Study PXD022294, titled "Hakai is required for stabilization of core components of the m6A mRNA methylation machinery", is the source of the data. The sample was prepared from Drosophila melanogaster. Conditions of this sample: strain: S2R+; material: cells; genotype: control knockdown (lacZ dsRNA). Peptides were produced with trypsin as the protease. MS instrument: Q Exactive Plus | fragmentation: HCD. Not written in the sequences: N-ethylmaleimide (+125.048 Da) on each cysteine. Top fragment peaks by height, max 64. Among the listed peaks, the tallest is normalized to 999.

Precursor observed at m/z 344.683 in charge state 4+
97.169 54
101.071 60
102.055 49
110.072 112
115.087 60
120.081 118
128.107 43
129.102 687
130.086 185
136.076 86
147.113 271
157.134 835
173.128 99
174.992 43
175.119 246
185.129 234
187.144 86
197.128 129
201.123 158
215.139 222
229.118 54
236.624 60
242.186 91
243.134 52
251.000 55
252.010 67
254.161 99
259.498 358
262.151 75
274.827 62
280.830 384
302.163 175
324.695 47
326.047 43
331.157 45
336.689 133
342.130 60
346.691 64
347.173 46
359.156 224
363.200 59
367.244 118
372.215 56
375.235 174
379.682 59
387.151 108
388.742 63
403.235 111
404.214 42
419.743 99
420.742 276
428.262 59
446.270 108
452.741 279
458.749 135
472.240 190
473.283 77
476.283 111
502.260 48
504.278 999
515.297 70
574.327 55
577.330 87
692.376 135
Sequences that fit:
1) IKDDPRLPM[+15.9949]M[+15.9949]K: firm, 99%
Mods: oxidation on M9 and oxidation on M10 | Molecular formula: C58H102N16O18S2 | Theoretical neutral mass: 1374.6999 Da | Matched intensity: 26% | Backbone bonds with an ion: 6 of 10
Ion assignments: 129.102 (y(1)-H2O) | 130.086 (y(1)-NH3) | 147.113 (y(1)) | 236.624 (b(4)++) | 242.186 (b(2)) | 302.163 (y(7)+++) | 363.200 (b(6)++) | 372.215 (y(6)-CH4SO++) | 404.214 (y(6)++) | 419.743 (b(7)++) | 420.742 (y(7)-CH4SO++) | 452.741 (y(7)++) | 472.240 (b(4))